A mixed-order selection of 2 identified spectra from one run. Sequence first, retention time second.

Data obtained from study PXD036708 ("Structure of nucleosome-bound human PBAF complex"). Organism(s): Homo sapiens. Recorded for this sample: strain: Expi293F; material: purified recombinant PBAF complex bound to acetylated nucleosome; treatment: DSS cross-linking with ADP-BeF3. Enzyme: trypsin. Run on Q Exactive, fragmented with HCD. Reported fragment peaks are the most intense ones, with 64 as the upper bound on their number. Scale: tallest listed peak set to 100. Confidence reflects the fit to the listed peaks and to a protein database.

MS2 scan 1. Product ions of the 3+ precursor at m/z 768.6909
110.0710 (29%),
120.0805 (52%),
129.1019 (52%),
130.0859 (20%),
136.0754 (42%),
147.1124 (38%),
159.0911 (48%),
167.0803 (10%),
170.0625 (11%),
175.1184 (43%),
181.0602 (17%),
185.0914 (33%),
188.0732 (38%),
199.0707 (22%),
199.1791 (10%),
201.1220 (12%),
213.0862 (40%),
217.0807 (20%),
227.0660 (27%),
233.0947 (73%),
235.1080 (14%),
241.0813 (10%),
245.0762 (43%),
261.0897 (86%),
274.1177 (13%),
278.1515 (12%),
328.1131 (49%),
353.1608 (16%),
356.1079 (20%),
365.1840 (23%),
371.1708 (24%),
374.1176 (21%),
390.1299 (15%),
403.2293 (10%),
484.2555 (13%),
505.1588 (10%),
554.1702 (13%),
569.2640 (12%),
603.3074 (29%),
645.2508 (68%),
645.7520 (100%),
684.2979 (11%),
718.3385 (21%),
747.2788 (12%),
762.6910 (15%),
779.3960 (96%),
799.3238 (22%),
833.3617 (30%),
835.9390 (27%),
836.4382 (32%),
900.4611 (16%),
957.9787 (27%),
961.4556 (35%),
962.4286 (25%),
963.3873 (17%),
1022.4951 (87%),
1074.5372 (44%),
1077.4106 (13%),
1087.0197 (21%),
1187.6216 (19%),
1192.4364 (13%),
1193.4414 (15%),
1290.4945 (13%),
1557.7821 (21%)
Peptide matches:
1. MEEDELPSWIIKDDAEVER	99%
Peak labels: Imm-W 159.0911 | int. PS-18 167.0803 | y1 175.1184 | int. PS 185.0914 | int. ED-28 217.0807 | int. ED-18 227.0660 | a2 233.0947 | int. ED 245.0762 | b2 261.0897 | int. SW 274.1177 | int. PSW-18 353.1608 | int. EED-18 356.1079 | int. PSW 371.1708 | int. EED 374.1176 | b3 390.1299 | y3 403.2293 | int. LPSW 484.2555 | b4 505.1588 | y5 603.3074 | y6 718.3385 | b6 747.2788 | parent-18^3 762.6910 | y13^2 779.3960 | y7 833.3617 | y14^2 835.9390 | y14^2 iso1 836.4382 | y15^2 900.4611 | y16^2 957.9787 | y8 961.4556 | y17^2 1022.4951 | y9 1074.5372 | y18^2 1087.0197 | y10 1187.6216 | y13 1557.7821
Retention time: 84.9 min

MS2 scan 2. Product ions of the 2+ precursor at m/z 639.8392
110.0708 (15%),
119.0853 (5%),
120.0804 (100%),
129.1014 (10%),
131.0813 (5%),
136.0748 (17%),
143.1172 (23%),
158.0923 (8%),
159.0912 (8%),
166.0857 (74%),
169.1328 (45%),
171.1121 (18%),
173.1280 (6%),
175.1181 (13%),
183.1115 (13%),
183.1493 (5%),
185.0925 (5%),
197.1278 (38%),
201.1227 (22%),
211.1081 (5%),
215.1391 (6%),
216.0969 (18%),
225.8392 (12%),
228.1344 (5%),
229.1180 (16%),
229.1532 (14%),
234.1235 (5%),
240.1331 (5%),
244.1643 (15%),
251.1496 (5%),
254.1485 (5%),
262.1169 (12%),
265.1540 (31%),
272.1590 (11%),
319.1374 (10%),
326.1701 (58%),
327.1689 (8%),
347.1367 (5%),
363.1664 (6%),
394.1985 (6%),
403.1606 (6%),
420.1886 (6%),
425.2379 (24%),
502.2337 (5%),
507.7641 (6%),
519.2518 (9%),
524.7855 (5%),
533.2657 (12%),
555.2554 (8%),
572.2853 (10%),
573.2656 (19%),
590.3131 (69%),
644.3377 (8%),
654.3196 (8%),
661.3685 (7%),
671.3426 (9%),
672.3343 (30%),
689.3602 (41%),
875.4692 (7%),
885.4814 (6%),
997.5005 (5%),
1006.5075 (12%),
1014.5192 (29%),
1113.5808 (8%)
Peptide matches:
1. AVTNFGVPVEVF	99%
Peak labels: Imm-F 120.0804 | a2 143.1172 | y1 166.0857 | int. VP-28 169.1328 | b2 171.1121 | int. VT-28 173.1280 | int. VT-18 183.1115 | int. VP 197.1278 | int. VT 201.1227 | int. VE-18 211.1081 | int. TN 216.0969 | int. VE 229.1180 | int. NF-28 234.1235 | a3 244.1643 | b3-18 254.1485 | int. NF 262.1169 | y2 265.1540 | b3 272.1590 | int. NFG 319.1374 | int. PVE 326.1701 | int. TNF 363.1664 | y3 394.1985 | int. TNFG 420.1886 | int. VPVE 425.2379 | b5 533.2657 | b6-18 572.2853 | b6-17 573.2656 | y5 590.3131 | a7 661.3685 | b7-18 671.3426 | b7-17 672.3343 | b7 689.3602 | y8-18 875.4692 | b9 885.4814 | b10-17 997.5005 | b10 1014.5192 | b11 1113.5808
Retention time: 113.2 min